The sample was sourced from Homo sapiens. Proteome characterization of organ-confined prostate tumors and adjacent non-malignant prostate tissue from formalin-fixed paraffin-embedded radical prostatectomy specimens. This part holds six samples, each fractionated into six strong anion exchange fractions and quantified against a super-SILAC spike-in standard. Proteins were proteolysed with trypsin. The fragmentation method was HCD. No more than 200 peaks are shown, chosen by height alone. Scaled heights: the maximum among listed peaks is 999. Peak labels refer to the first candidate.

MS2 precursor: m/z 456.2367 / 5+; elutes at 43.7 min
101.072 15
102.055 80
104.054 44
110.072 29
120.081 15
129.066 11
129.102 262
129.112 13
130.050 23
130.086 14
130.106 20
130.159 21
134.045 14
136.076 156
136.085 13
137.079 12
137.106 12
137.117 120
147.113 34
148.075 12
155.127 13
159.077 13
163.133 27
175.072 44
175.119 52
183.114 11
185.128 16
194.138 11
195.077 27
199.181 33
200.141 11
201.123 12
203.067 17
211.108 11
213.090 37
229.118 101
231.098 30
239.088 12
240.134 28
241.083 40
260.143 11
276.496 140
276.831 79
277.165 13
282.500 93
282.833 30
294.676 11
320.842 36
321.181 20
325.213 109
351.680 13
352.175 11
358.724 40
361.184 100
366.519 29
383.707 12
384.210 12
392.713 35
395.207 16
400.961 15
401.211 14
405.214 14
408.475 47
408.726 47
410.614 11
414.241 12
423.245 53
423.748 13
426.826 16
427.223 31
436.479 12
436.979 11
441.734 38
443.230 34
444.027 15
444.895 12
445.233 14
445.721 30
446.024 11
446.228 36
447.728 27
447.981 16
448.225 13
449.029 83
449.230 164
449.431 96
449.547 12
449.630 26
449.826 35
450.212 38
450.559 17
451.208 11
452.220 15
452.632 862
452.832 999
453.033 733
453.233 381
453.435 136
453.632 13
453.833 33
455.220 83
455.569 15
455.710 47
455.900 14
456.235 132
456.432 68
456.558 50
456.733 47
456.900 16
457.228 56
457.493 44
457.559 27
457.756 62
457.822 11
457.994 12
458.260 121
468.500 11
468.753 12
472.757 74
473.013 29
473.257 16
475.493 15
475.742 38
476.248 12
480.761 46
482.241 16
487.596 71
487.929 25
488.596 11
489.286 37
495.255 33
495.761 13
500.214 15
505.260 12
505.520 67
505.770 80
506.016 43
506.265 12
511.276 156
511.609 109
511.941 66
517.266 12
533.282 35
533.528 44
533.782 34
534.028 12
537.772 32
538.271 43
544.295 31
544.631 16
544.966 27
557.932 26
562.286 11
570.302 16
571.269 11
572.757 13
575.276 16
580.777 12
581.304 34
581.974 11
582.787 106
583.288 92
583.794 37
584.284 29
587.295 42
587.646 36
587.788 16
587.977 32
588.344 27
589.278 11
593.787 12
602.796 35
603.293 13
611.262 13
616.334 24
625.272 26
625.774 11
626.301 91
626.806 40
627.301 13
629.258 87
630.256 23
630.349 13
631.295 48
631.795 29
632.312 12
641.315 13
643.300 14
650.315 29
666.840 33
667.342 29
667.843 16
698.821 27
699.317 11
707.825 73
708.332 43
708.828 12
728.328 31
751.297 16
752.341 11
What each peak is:
102.055  a(1)
104.054  immonium M
175.119  y(1)
200.141  internal AK
201.123  internal EV-CO
211.108  internal EV-H2O
229.118  internal EV
231.098  a(2)
241.083  b(2)-H2O
260.143  internal MK
282.500  y(7)^3+
282.833  y(7)^3+ isotope
294.676  y(5)^2+
320.842  y(8)^3+
358.724  y(6)^2+
361.184  y(3)
414.241  y(7)-H2O^2+
423.245  y(7)^2+
423.748  y(7)^2+ isotope
444.895  y(11)^3+
445.233  y(11)^3+ isotope
452.632  prec-H2O^5+
452.832  prec-NH3^5+
453.033  prec-NH3^5+ isotope
453.233  prec-NH3^5+ 2nd isotope
453.435  prec-NH3^5+ 3rd isotope
456.235  prec^5+
456.432  prec^5+ isotope
480.761  y(8)^2+
487.596  y(12)^3+
487.929  y(12)^3+ isotope
489.286  y(4)
500.214  b(4)-H2O
511.276  y(13)^3+
511.609  y(13)^3+ isotope
511.941  y(13)^3+ 2nd isotope
538.271  y(9)^2+
544.295  y(14)^3+
544.631  y(14)^3+ isotope
544.966  y(14)^3+ 2nd isotope
588.344  y(5)
593.787  y(10)-H2O^2+
602.796  y(10)^2+
603.293  y(10)^2+ isotope
629.258  b(5)-H2O
630.256  b(5)-H2O isotope
650.315  b(11)-H2O^2+
666.840  y(11)^2+
667.342  y(11)^2+ isotope
667.843  y(11)^2+ 2nd isotope
707.825  b(12)-H2O^2+
708.332  b(12)-H2O^2+ isotope
708.828  b(12)-H2O^2+ 2nd isotope
728.328  b(6)-H2O
Best hit: EEMKEVAKKEDDEKVKGER
P(correct): 99%
Runners-up: none in contention
Molecular formula: C94H161N27O36S; Monoisotopic mass: 2276.1318 Da; Precursor mass error: +6.7 ppm; Explained intensity: 52%; Source protein: Leiomodin-1 (LMOD1, P29536); Species: Homo sapiens; Observed mass: 2276.147 Da; Residues the ladder does not order: E1-E5, G17-E18